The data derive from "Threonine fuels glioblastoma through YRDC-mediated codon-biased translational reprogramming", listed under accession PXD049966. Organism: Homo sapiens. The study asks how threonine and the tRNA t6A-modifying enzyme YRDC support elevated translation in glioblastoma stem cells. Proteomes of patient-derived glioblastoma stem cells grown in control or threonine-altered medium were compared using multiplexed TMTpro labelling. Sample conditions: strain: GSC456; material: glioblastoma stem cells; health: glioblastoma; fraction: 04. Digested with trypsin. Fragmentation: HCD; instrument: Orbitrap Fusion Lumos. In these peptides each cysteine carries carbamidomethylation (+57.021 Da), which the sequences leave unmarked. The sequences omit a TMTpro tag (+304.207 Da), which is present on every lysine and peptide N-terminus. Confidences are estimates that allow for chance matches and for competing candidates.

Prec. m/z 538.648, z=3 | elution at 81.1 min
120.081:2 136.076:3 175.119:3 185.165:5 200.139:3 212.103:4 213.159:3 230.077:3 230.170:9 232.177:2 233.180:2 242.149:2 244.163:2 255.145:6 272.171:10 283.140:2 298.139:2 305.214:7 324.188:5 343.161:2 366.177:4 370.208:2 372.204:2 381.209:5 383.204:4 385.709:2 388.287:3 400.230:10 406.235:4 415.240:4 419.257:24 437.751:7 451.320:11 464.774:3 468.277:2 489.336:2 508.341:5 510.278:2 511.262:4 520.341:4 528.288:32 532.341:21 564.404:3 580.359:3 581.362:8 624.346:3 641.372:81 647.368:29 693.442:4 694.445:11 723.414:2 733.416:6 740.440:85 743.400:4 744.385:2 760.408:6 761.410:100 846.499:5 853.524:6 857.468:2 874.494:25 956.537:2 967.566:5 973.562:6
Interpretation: NLDNIVLQQPR - 99%
Modifications: only the fixed ones
Calculated mass: 1612.9221 Da
Bond coverage: 10 of 10
Precursor neutral mass: 1612.922 Da
Ion assignments: 175.119 [y1]; 185.165 [IV-CO internal]; 213.159 [IV internal]; 230.077 [DN internal]; 242.149 [LQ internal]; 255.145 [y2-NH3]; 272.171 [y2]; 305.214 [cleaved tag]; 343.161 [LDN internal]; 370.208 [LQQ internal]; 383.204 [y3-NH3]; 400.230 [y3]; 419.257 [b1]; 510.278 [y4-H2O]; 511.262 [y4-NH3]; 528.288 [y4]; 532.341 [b2]; 624.346 [y5-NH3]; 641.372 [y5]; 647.368 [b3]; 723.414 [y6-NH3]; 733.416 [a4]; 740.440 [y6]; 743.400 [b4-H2O]; 744.385 [b4-NH3]; 761.410 [b4]; 846.499 [a5]; 853.524 [y7]; 857.468 [b5-NH3]; 874.494 [b5]; 956.537 [b6-NH3]; 967.566 [y8]; 973.562 [b6]